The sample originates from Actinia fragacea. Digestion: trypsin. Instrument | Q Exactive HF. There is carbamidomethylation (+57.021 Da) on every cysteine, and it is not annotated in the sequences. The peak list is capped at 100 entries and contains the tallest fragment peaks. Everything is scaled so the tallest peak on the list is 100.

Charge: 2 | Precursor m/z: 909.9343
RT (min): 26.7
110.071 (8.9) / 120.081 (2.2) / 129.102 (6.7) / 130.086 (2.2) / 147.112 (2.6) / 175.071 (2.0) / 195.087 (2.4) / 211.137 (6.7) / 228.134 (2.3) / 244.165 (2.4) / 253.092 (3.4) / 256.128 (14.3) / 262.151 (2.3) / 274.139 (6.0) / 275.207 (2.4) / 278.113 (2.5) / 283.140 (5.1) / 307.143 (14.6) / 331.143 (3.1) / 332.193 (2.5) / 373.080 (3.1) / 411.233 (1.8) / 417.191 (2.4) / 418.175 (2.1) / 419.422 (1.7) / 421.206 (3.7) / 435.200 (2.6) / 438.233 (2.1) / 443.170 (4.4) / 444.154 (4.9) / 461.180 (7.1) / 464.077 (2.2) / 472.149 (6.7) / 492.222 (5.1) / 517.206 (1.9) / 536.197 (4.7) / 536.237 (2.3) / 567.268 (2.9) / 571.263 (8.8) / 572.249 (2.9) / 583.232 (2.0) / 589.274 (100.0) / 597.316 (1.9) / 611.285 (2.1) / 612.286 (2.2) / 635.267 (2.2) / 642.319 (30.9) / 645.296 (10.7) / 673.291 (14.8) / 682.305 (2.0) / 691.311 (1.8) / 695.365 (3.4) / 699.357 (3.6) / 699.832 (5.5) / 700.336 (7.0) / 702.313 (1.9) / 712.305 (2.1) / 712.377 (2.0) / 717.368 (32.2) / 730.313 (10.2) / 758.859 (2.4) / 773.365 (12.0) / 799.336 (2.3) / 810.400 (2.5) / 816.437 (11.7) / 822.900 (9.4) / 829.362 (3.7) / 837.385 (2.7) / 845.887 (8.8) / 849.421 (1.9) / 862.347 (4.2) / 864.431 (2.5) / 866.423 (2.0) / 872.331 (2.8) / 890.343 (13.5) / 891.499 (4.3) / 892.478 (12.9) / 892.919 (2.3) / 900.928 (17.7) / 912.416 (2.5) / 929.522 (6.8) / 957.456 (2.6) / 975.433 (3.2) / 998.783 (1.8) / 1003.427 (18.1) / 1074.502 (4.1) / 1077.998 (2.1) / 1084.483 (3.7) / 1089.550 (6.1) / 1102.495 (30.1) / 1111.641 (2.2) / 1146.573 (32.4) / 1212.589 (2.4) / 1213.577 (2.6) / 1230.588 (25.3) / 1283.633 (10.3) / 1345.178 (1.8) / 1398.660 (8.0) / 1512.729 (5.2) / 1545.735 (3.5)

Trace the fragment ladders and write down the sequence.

The 2+ precursor at m/z 909.9343 corresponds to a neutral mass of 1817.854 Da.

Start at 19.018 (water plus a proton) and follow the y series from the C-terminus:
y1 147.112: +128.094 = K
y2 307.143: +160.031 = C(+57.02)
y3 435.200: +128.057 = Q
y4 492.222: +57.022 = G
y5 589.274: +97.052 = P
y6 717.368: +128.094 = K
y7 816.437: +99.069 = V
y8 929.522: +113.085 = L/I
y9 1089.550: +160.028 = C(+57.02)
y10 1146.573: +57.023 = G
y11 1283.633: +137.060 = H
y12 1398.660: +115.027 = D
y13 1545.735: +147.075 = F
What is left from the last y ion to MH+: 273.13 = maybe C(+57.02) + L/I, or S + W; order not shown

For the b series, read from the N-terminus and start from a proton (1.007):
b2 175.071: +174.064 = possibly S + S
b3 274.139: +99.068 = V
b4 421.206: +147.067 = F
b5 536.237: +115.031 = D
b6 673.291: +137.054 = H
b7 730.313: +57.022 = G
b8 890.343: +160.030 = C(+57.02)
b9 1003.427: +113.084 = L/I
b10 1102.495: +99.068 = V
b11 1230.588: +128.093 = K
b(n) 1512.729: +282.141 = an unassigned stretch
Final b -> MH+ less water: 288.12 = maybe C(+57.02) + K; order not shown

These singly charged ions give only part of the sequence: [174.064]VFDHGCLVKPGQCK. Mass does not tell L from I, so L stands for either.

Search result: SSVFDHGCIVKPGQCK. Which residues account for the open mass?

- SS: calculated 174.064, observed 174.064
Whole peptide: calculated 1817.855 Da, measured 1817.854.

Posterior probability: 99%
Labelled peaks: 110.071 is immonium H, 120.081 is immonium F, 129.102 is y1-H2O, 130.086 is y1-NH3, 147.112 is y1, 175.071 is b2, 195.087 is internal HG, 253.092 is internal DH, 256.128 is b3-H2O, 274.139 is b3, 283.140 is internal PGQ, 307.143 is y2, 331.143 is internal GCI, 411.233 is internal KPGQ, 417.191 is y3-H2O, 418.175 is y3-NH3, 421.206 is b4, 435.200 is y3, 443.170 is internal PGQC, 492.222 is y4, 536.237 is b5, 572.249 is y5-NH3, 589.274 is y5, 642.319 is y11^2+, 645.296 is a6, 673.291 is b6, 699.832 is y12^2+, 700.336 is y6-NH3, 712.305 is b7-H2O, 717.368 is y6, 730.313 is b7, 773.365 is y13^2+, 816.437 is y7, 822.900 is y14^2+, 862.347 is a8, 866.423 is y15^2+, 872.331 is b8-H2O, 890.343 is b8, 900.928 is precursor-H2O^2+, 929.522 is y8, 975.433 is a9, 1003.427 is b9, 1074.502 is a10, 1084.483 is b10-H2O, 1089.550 is y9, 1102.495 is b10, 1146.573 is y10, 1212.589 is b11-H2O, 1230.588 is b11, 1283.633 is y11, 1398.660 is y12, 1512.729 is b14, 1545.735 is y13